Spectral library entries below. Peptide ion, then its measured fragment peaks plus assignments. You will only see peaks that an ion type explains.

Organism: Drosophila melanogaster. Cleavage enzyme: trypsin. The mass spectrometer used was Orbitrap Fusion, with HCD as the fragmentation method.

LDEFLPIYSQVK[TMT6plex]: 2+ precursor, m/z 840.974
120.081;54% immonium F|136.075;32% immonium Y|
183.149;88% int. LP-CO|201.123;23% a2|
211.144;49% int. LP|216.098;13% int. SQ|
217.082;8% int. DE-CO|229.118;100% b2|
230.169;59% intact tag|233.164;9% int. FL-CO|
245.076;65% int. DE|249.123;23% int. EF-CO|
259.107;5% int. EF-H2O|261.160;11% int. FL|
277.118;33% int. EF|330.166;14% a3|
358.160;67% b3|374.207;18% int. PIY|
376.275;63% y1|379.159;6% int. YSQ|
392.144;43% int. DEF|461.240;7% int. PIYS|
475.344;36% y2|477.234;9% a4|
505.230;9% b4|589.294;6% int. PIYSQ|
603.400;21% y3|690.435;65% y4|
853.497;52% y5|966.583;15% y6|
1063.633;72% y7|1064.636;92% y7 isotope
Reliability: near certain, 99%

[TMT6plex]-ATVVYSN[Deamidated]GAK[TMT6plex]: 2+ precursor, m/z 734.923
136.076;30% immonium Y|230.170;96% intact tag|
301.207;22% b1|376.277;37% y1|
402.255;22% b2|501.323;44% b3|
504.334;100% y3|600.393;30% b4|
619.361;32% y4|706.396;13% y5|
869.456;24% y6|965.516;20% b7
Reliability: near certain, 99%

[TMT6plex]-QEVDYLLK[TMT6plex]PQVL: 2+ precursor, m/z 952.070
136.076;6% immonium Y|226.118;25% int. PQ|
230.170;100% intact tag|325.187;5% int. PQV|
330.234;12% a1|341.219;4% y3-H2O|
358.229;19% b1|456.282;7% y4|
459.277;11% a2|471.350;5% int. LK[TMT6plex]|
487.271;28% b2|584.432;4% int. LLK[TMT6plex]|
586.337;12% b3|701.366;51% b4|
724.430;49% b8 2+|747.497;8% int. YLLK[TMT6plex]|
813.539;14% y5|836.434;6% a5|
836.987;16% b10 2+|864.428;31% b5|
886.517;8% b11 2+|926.620;5% y6|
949.518;8% a6|977.513;38% b6|
1039.707;3% y7|1090.593;28% b7
Reliability: near certain, 99%

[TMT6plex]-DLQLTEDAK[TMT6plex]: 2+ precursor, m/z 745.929
230.170;100% intact tag|345.197;42% b1|
376.275;23% y1|430.286;10% a2|
447.313;31% y2|458.281;18% b2|
558.345;9% a3|562.339;10% y3|
586.339;49% b3|671.428;5% a4|
691.381;6% y4|699.423;17% b4|
736.927;5% p-H2O 2+|792.429;15% y5|
800.471;6% b5|905.514;10% y6|
929.510;7% b6|1015.557;5% y7-H2O|
1044.540;19% b7|1115.577;5% b8|
1146.658;5% y8
Reliability: near certain, 99%